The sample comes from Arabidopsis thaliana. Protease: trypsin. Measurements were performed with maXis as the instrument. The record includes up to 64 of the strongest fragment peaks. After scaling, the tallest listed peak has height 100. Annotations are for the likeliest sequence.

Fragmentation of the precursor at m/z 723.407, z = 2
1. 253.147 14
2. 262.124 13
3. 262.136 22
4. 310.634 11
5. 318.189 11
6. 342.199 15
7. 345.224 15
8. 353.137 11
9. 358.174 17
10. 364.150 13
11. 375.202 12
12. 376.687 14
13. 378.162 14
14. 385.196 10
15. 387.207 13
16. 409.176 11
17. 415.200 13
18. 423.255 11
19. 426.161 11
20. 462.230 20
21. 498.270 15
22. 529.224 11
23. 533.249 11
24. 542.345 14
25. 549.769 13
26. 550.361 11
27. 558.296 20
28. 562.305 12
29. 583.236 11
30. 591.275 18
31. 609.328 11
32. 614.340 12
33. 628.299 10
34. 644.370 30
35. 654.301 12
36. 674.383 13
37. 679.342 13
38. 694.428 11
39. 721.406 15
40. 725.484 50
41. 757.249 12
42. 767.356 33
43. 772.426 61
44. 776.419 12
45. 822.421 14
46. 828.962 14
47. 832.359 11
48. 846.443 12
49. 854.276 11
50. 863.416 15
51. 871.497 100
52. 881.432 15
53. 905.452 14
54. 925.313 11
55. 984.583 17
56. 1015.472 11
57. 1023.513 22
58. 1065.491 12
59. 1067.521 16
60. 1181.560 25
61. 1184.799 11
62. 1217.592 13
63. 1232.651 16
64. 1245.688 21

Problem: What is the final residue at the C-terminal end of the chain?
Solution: Arginine, symbol R.

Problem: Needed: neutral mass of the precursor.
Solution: 1444.799 Da, obtained as 2 × (m/z − 1.00728).

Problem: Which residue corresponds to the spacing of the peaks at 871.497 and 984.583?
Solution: It works out to 113.086, which fits leucine or isoleucine (L/I) (residue mass 113.084).

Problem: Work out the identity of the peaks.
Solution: 345.224 y3; 375.202 LFN internal; 462.230 b4; 558.296 b5-NH3; 614.340 y11-H2O++; 644.370 y6; 674.383 b6; 772.426 y7; 871.497 y8; 984.583 y9; 1245.688 y11

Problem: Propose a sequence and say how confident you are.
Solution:
- SLFNLVQGEIGLR (0.99)